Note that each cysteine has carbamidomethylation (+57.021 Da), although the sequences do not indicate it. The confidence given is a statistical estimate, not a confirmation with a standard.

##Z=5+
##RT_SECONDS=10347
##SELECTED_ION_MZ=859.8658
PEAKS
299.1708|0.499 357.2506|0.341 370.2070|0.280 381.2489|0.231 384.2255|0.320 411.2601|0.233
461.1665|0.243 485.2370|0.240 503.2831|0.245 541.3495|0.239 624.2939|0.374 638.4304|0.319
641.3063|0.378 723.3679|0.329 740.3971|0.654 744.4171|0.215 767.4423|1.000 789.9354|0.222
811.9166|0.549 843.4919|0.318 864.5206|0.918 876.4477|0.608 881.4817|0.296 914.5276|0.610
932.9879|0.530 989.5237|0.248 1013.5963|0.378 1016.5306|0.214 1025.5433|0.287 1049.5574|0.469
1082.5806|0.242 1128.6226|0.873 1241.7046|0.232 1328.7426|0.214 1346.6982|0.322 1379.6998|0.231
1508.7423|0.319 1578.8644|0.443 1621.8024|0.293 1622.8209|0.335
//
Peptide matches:
1) ALNADGVVPTLVVDGRPLIQSMAIIEYLDETHPEPALLPK (prob. 90%)
PTMs: none | Molecular formula: C194H316N48O59S | Theoretical neutral mass: 4294.2923 Da | Error: +0.1 ppm | Intensity explained: 47% | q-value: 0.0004 | From protein: Maleylacetoacetate isomerase (maiA, Q1LRR0)
Fragment ions:
ion	m/z
y8	864.5206
b8	740.3971
y15++	876.4477
y14++	811.9166
y16++	932.9879
b3	299.1708
b7-NH3	624.2939
y3	357.2506
y14	1622.8209
b8-NH3	723.3679
y12	1346.6982
y6	638.4304
b4	370.2070
y17++	989.5237
b5	485.2370
internal VPTL	411.2601
y18-NH3++	1016.5306
b26-NH3++	1328.7426
Apparently also in the isolation window: FDESIDVAVQLGIDAK (2+, m/z 860.45): y5 503.2831, y8 843.4919, y9 914.5276, y10 1013.5963, y11 1128.6226, y12 1241.7046

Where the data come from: Sample from Cupriavidus metallidurans CH34. Cupriavidus metallidurans CH34 and its plasmid-free derivative AE104 were challenged with a toxic metal mix or starved of metals with EDTA and compared with untreated controls. Label-free bottom-up proteomics measured the proteome changes after 3 hours (1.5 cell duplications), in soluble and membrane fractions. Sample details: medium: Tris-buffered mineral salt medium with sodium gluconate. Enzyme: trypsin. Data were collected with HCD fragmentation on Orbitrap Exploris 480.